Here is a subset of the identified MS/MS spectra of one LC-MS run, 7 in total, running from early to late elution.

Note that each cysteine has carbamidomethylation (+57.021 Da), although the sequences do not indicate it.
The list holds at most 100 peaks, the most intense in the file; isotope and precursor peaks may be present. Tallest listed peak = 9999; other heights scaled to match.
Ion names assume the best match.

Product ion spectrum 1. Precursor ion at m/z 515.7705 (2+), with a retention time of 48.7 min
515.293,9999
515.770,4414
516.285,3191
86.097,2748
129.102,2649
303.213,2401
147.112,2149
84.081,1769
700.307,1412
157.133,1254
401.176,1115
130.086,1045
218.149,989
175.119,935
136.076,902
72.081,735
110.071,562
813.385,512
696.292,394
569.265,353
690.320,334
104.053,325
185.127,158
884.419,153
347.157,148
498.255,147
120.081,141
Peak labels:
84.081: imm. K-NH3
86.097: imm. L/I
104.053: imm. M
129.102: y(1)-H2O
130.086: y(1)-NH3
147.112: y(1)
157.133: int LA-CO
185.127: int LA
218.149: y(2)
401.176: b(3)
515.770: precursor^2+
569.265: b(5)
700.307: b(6)
813.385: b(7)
884.419: b(8)
Proposed peptide: REDPAMLAK (prob. 99%)
Precursor mass error: -1.2 ppm | Cleavages seen: 5 of 8 | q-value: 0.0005 | Protein: Alpha-2-macroglobulin (yfhM, Q88QC4) | Measured neutral mass: 1029.526 Da

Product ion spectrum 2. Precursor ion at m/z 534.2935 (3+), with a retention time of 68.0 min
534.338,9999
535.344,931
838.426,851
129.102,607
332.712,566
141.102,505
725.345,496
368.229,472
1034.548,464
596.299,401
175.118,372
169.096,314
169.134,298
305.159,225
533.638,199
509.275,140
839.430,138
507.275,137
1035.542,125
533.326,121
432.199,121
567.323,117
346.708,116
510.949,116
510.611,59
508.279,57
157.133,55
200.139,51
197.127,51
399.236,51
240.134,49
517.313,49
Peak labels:
129.102: y(1)-H2O
141.102: a(2)
169.096: b(2)
169.134: int PV-CO
197.127: int PV
200.139: y(2)-H2O
240.134: b(3)
368.229: int PAAK
399.236: int AAKQ
509.275: y(4)
510.611: y(14)^3+
567.323: b(6)
596.299: y(5)
725.345: y(6)
838.426: y(7)
839.430: y(7) iso1
1034.548: y(9)
Proposed peptide: APAAKQPVLESYQAK (prob. 99%)
Precursor mass error: -2.1 ppm | Cleavages seen: 8 of 14 | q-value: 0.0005 | Protein: DUF2059 domain-containing protein (PP_1756, Q88M19) | Measured neutral mass: 1599.859 Da

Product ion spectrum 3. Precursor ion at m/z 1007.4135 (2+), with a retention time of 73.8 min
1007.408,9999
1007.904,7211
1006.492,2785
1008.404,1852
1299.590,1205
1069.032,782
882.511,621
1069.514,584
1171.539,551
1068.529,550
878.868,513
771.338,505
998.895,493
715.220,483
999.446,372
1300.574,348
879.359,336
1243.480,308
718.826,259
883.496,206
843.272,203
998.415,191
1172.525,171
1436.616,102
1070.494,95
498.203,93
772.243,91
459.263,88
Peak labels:
498.203: y(3)
715.220: b(6)
718.826: y(13)^2+
771.338: y(6)
772.243: b(7)
843.272: b(8)
878.868: y(15)^2+
998.415: precursor-H2O^2+
998.895: precursor-NH3^2+
999.446: y(8)
1007.408: precursor^2+
1007.904: precursor^2+ iso1
1008.404: precursor^2+ iso2
1070.494: y(9)
1171.539: y(10)
1243.480: b(12)
1299.590: y(12)
1436.616: y(13)
Proposed peptide: AADCCHGATAEVSSVCYR (prob. 99%)
Precursor mass error: -0.7 ppm | Cleavages seen: 9 of 17 | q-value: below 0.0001 | Protein: Ferrochelatase (hemH, Q88PV4) | Measured neutral mass: 2012.812 Da

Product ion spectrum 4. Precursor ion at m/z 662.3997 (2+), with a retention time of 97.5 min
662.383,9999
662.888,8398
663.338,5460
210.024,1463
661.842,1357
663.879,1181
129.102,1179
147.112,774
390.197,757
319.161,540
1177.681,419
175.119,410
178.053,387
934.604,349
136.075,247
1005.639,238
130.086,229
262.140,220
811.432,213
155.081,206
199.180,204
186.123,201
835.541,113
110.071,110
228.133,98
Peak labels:
129.102: y(1)-H2O
130.086: y(1)-NH3
147.112: y(1)
199.180: a(2)
228.133: int VAG
262.140: y(2)
319.161: y(3)
390.197: y(4)
835.541: b(7)
934.604: b(8)
1005.639: b(9)
1177.681: b(11)
Proposed peptide: LIERPILVAGDK (prob. 90%)
Precursor mass error: -5.5 ppm | Cleavages seen: 5 of 11 | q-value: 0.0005 | Protein: Arsenate reductase (yfgD, Q88MC8) | Measured neutral mass: 1322.785 Da

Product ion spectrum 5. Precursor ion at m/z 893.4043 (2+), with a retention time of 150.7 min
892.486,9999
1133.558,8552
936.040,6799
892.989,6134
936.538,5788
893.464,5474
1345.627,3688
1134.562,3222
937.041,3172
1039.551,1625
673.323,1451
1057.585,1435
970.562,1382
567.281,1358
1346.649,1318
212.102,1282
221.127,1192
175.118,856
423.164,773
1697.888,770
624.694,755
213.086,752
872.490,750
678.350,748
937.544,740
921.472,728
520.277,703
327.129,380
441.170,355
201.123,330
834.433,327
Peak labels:
175.118: y(1)
212.102: a(3)
213.086: int PD
327.129: b(4)
423.164: b(5)-H2O
441.170: b(5)
567.281: y(10)^2+
673.323: y(12)^2+
678.350: y(5)
834.433: y(7)
921.472: y(8)
1133.558: y(10)
1134.562: y(10) iso1
1345.627: y(12)
Proposed peptide: (-17.03)-QAGSNPDPDSGVEQVFR (prob. 90%)
Precursor mass error: -1.4 ppm | Cleavages seen: 7 of 16 | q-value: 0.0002 | Protein: Tol-Pal system protein TolQ (tolQ, Q88NI8) | Measured neutral mass: 1784.794 Da

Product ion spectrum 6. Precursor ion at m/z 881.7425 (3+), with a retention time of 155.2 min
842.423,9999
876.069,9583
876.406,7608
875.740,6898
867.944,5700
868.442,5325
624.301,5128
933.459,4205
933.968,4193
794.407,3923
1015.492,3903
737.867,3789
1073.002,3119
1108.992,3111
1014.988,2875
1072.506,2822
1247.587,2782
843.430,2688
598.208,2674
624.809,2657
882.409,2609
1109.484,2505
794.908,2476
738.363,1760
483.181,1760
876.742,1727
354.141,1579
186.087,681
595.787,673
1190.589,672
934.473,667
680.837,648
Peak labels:
186.087: b(2)
354.141: b(4)-NH3
483.181: b(5)-NH3
595.787: y(11)^2+
598.208: b(6)-NH3
624.301: y(12)^2+
680.837: y(13)^2+
737.867: y(14)^2+
738.363: y(14)^2+ iso1
794.407: y(15)^2+
794.908: y(15)^2+ iso1
842.423: y(8)
843.430: y(8) iso1
867.944: y(16)^2+
868.442: y(16)^2+ iso1
875.740: precursor-H2O^3+
876.069: precursor-H2O^3+ iso1
876.406: precursor-H2O^3+ iso2
876.742: precursor-H2O^3+ iso3
933.459: y(17)^2+
933.968: y(17)^2+ iso1
934.473: y(17)^2+ iso2
1014.988: y(18)^2+
1015.492: y(18)^2+ iso1
1072.506: y(19)^2+
1073.002: y(19)^2+ iso1
1190.589: y(11)
1247.587: y(12)
Proposed peptide: QGANEDYMFLNLGPNHPSAHGAFR (prob. 90%)
Precursor mass error: -1.1 ppm | Cleavages seen: 11 of 23 | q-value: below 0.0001 | Protein: NADH-quinone oxidoreductase subunit C/D (nuoC, Q88FH5) | Measured neutral mass: 2642.206 Da

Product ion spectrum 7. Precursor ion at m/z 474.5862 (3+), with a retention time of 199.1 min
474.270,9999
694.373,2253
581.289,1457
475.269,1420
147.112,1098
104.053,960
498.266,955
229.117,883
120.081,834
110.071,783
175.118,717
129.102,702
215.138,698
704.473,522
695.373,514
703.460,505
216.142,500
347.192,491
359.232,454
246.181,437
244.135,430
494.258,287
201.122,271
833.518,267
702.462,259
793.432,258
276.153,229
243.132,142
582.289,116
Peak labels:
104.053: imm. M
120.081: imm. F
129.102: y(1)-H2O
147.112: y(1)
201.122: int LS
276.153: y(2)
347.192: y(3)
494.258: y(4)
498.266: b(5)
581.289: y(5)
582.289: y(5) iso1
694.373: y(6)
695.373: y(6) iso1
793.432: y(7)
Proposed peptide: AALQNMVLSFAEK (prob. 99%)
Precursor mass error: -1.2 ppm | Cleavages seen: 8 of 12 | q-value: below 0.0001 | Protein: Dihydromonapterin reductase (folM, Q88E36) | Measured neutral mass: 1420.737 Da

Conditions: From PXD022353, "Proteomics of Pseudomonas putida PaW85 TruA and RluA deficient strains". Origin (species): Pseudomonas putida KT2440. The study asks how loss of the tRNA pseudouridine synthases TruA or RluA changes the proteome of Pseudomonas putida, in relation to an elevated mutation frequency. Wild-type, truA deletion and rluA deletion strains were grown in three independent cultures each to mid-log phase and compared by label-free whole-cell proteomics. Sample details: strain: PaW85 (KT2440 isogenic); material: whole cells; genotype: rluA deletion; medium: M9 glucose + casamino acids; time: mid-log phase. Peptides were produced with trypsin as the protease. The experiment used LTQ Orbitrap XL as its mass spectrometer.